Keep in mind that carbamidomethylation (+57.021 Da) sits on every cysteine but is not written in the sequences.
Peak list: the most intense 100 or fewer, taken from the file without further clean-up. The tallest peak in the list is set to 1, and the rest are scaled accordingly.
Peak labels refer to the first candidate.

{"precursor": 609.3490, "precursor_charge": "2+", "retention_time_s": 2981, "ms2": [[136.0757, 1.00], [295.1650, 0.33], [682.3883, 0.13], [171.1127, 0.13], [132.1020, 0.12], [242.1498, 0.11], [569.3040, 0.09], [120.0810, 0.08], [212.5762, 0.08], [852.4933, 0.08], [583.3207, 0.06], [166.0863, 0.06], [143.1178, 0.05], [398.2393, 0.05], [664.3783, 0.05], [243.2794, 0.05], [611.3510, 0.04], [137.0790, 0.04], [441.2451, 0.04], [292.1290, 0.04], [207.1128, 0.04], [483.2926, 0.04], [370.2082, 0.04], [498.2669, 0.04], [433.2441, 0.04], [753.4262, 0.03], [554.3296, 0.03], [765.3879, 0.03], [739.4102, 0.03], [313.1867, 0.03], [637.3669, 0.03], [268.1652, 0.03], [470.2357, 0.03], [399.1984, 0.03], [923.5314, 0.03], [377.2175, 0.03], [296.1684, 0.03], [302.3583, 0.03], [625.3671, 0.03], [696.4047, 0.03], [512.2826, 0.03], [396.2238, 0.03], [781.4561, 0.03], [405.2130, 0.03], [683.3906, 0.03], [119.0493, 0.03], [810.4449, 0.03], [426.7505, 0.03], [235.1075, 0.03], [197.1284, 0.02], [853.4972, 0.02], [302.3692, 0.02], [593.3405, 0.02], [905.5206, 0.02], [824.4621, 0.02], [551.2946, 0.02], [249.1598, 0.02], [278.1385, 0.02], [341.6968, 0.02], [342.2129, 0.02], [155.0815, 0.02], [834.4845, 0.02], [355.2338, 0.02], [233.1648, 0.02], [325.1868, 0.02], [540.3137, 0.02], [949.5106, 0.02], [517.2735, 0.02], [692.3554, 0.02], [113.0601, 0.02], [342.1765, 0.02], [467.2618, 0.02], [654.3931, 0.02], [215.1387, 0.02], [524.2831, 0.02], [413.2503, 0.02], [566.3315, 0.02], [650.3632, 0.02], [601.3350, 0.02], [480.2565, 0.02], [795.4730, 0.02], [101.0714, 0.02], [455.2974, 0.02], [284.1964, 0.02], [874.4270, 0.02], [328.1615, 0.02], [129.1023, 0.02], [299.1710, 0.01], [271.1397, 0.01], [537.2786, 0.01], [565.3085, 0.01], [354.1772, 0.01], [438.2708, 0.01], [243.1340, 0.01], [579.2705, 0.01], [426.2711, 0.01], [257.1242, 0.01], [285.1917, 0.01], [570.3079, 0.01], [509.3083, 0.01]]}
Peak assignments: 132.1020 y1 +L, 295.1650 y2 +Y, 171.1127 b2 +VA, 242.1498 b3 +A, 313.1867 b4 +A, 370.2082 b5 +G, 441.2451 b6 +A, 498.2669 b7 +G, 569.3040 b8 +A, 682.3883 b9 +L, 795.4730 b10 +L, 852.4933 b11 +G, 923.5314 b12 +A, 405.2130 y4-H2O, 480.2565 b7-H2O, 551.2946 b8-H2O, 664.3783 b9-H2O, 834.4845 b11-H2O, 143.1178 a2, 285.1917 a4, 342.2129 a5, 413.2503 a6, 654.3931 a9, 207.1128 internal AY-CO, 235.1075 internal AY, 257.1242 internal AGAG, 271.1397 internal AAAG, 284.1964 internal LLG, 292.1290 internal GAY, 355.2338 internal GALL, 136.0757 imm(Y), 137.0790 imm(Y) 13C, 296.1684 y2 13C, 570.3079 b8 13C, 683.3906 b9 13C, 853.4972 b11 13C
Putative peptide: VAAAGAGALLGAYL
Conf.: near certain
Modified residues: none; Formula: C56H92N14O16; Monoisotopic mass: 1216.6816 Da; Cleavages seen: 12 of 13; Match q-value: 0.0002; Measured neutral mass: 1216.683 Da; Termini: one end was not made by the enzyme

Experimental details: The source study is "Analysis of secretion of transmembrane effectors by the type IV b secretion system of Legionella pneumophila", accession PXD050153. The sample was obtained from Legionella pneumophila. Enzyme used for proteolysis: trypsin. Data were collected with HCD fragmentation on Q Exactive.